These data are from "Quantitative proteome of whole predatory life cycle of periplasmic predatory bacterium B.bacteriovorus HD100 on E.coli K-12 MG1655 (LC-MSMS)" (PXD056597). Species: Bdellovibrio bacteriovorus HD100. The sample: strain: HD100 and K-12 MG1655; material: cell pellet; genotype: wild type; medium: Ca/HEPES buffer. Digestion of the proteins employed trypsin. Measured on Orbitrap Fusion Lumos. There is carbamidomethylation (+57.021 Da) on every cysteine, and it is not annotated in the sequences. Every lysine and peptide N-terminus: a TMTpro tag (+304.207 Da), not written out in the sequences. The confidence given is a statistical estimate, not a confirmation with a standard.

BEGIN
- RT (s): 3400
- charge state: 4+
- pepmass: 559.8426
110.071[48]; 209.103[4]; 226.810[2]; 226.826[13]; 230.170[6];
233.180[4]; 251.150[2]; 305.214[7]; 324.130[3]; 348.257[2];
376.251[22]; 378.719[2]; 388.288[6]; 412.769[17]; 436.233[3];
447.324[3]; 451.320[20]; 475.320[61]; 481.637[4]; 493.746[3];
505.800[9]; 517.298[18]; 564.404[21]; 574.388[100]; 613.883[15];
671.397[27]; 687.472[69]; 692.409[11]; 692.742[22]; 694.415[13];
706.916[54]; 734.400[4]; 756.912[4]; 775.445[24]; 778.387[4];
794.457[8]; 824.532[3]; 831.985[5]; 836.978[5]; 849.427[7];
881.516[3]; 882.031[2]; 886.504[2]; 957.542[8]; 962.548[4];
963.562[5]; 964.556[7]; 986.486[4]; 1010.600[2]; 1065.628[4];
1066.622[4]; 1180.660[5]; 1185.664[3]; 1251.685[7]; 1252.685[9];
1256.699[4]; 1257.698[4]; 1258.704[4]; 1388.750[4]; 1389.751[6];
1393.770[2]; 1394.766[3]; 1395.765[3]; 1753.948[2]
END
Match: AVVIHADKDDLK
Confidence in the match: almost certain
Mods: only the fixed ones
Theoretical neutral mass: 2235.3409 Da
Matched intensity: 75%
Taxon: Bdellovibrio bacteriovorus
Observed mass: 2235.341 Da
Explained peaks:
574.388	b3
687.472	b4
475.320	b2
706.916	y7 2+
110.071	imm H
671.397	y6 2+
775.445	y8 2+
376.251	b1
564.404	y2
451.320	y1
517.298	y8 3+
412.769	b5 2+
613.883	y5 2+
505.800	b7 2+
794.457	y4
305.214	cleaved tag
831.985	y9 2+
836.978	b10 2+
778.387	internal DKDD
734.400	internal ADKD
209.103	internal HA
481.637	b8 3+
447.324	a2
824.532	b5
881.516	y10 2+
324.130	internal HAD
251.150	internal IH
1010.600	b7
348.257	a1